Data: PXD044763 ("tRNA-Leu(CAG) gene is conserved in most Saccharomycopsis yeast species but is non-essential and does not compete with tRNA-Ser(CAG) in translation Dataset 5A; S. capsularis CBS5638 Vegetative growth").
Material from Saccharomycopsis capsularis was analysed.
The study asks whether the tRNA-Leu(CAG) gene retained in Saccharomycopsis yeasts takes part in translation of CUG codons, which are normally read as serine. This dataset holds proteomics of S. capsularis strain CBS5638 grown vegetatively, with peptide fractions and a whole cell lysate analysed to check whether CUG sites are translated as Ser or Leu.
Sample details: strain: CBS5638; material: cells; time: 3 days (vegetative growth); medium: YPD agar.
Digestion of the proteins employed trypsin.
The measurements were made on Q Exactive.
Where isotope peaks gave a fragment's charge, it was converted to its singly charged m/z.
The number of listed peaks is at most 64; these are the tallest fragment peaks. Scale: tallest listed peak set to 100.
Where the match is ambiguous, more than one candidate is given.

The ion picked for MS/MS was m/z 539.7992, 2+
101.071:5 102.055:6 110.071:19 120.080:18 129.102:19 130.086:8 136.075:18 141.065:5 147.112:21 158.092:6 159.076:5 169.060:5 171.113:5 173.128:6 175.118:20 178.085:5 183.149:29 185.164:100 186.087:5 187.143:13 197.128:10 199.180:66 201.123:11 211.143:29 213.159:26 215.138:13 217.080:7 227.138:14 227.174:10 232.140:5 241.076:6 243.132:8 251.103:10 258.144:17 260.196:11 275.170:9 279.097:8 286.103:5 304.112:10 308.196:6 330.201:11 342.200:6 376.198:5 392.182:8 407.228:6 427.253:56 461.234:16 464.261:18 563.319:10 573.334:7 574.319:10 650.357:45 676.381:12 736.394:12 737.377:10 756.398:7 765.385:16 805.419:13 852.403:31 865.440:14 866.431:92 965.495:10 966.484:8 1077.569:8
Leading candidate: IVTDSVAFAR [99%]
Modifications: none
Formula: C48H79N13O15
Explained intensity: 39%
Bond coverage: 7 of 9
From protein: Nucleolar protein 58 (DASC09_049470, A0AAV5QSQ8)
Order taken from the database: A7-A9
Annotated peaks: 120.080 imm(F); 158.092 y1-17; 175.118 y1; 185.164 a2; 213.159 b2; 258.144 int SVA; 286.103 int TDS-18; 304.112 int TDS; 376.198 y3-17; 464.261 y4; 563.319 y5; 650.357 y6; 765.385 y7; 866.431 y8; 965.495 y9